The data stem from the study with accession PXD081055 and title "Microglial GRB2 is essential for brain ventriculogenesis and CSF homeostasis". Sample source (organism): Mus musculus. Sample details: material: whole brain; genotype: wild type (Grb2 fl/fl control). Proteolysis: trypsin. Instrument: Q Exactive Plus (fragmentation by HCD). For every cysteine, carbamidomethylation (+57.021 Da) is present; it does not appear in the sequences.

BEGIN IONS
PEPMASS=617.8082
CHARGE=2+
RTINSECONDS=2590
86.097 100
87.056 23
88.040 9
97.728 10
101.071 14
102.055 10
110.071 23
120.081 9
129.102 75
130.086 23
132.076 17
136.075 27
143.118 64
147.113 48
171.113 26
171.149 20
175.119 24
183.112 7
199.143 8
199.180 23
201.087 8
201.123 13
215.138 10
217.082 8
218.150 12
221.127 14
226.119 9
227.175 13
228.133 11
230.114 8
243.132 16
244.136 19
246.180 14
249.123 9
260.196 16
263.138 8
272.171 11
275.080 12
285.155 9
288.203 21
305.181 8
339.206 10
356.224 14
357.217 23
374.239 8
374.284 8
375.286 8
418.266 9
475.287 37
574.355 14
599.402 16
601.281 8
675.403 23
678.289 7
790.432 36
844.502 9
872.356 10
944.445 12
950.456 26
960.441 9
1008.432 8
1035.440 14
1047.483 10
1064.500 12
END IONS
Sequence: GLNCDTVTQVK (confidence 0.99)
Theoretical neutral mass: 1233.6023 Da
Matched intensity: 57%
Bond coverage: 9 of 10
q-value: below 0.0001
Protein: Plexin-A1 (Plxna1, P70206)
Species: Mus musculus
Observed mass: 1233.602 Da
Peak annotations:
mz,ion
86.097,imm L/I
87.056,imm N
88.040,imm D
101.071,imm Q
129.102,y1-H2O
130.086,y1-NH3
143.118,a2
147.113,y1
171.113,b2
183.112,int. TV-H2O
201.123,int. TV
217.082,int. DT
228.133,int. LN
230.114,int. TQ
246.180,y2
275.080,int. NC
285.155,b3
357.217,y3-NH3
374.239,y3
475.287,y4
574.355,y5
675.403,y6
790.432,y7
950.456,y8
1047.483,y9-NH3
1064.500,y9